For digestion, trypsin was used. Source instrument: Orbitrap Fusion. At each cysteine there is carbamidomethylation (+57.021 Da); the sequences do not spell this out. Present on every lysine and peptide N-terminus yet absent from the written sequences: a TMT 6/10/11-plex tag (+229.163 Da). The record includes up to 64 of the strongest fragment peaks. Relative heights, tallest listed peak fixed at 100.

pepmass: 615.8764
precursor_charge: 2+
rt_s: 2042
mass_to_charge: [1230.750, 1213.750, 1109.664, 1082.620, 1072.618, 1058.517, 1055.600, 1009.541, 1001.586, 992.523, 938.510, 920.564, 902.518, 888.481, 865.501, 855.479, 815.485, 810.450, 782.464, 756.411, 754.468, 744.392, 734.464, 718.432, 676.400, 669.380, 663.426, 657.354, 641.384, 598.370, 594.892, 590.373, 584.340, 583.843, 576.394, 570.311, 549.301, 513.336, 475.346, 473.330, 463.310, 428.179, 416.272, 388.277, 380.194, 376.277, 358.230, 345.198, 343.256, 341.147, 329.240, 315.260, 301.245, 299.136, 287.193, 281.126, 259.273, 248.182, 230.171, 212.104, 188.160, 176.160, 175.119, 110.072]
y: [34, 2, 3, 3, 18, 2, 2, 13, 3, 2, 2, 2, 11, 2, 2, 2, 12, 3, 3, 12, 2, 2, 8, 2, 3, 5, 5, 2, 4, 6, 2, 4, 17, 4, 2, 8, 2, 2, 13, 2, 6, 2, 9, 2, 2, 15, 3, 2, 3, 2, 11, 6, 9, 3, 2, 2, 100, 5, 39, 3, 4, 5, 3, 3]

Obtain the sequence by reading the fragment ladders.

Since the precursor at m/z 615.8764 has charge 2+, its neutral mass is 1229.738 Da.

The y-ion series, read from the C-terminus, with a start of 19.018 (water plus a proton):
y1 376.277: +357.259 = K(+229.16)
y2 475.346: +99.069 = V
y3 590.373: +115.027 = D
y4 718.432: +128.059 = Q
y5 815.485: +97.053 = P
y6 902.518: +87.033 = S
What remains between the final y ion and the whole peptide (MH+)? 328.23 = V with the terminal +229.16

The b series goes from the N-terminus, and its starting value is a proton (1.007):
b1 329.240: +328.233 = V with the terminal +229.16
b2 416.272: +87.032 = S
b4 641.384: +225.112 = possibly P + Q
b5 756.411: +115.027 = D
b6 855.479: +99.068 = V
Between the last b ion and the whole peptide (MH+ - H2O): 357.26 = K(+229.16)

VSPQDVK matches; calculated mass 1229.739 Da.

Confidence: confident
Matched peaks: {"230.171": "tag ion", "301.245": "a1", "329.240": "b1", "341.147": "PQD internal", "376.277": "y1", "388.277": "a2", "416.272": "b2", "428.179": "SPQD internal", "475.346": "y2", "590.373": "y3", "641.384": "b4", "718.432": "y4", "756.411": "b5", "815.485": "y5", "855.479": "b6", "902.518": "y6", "1230.750": "precursor"}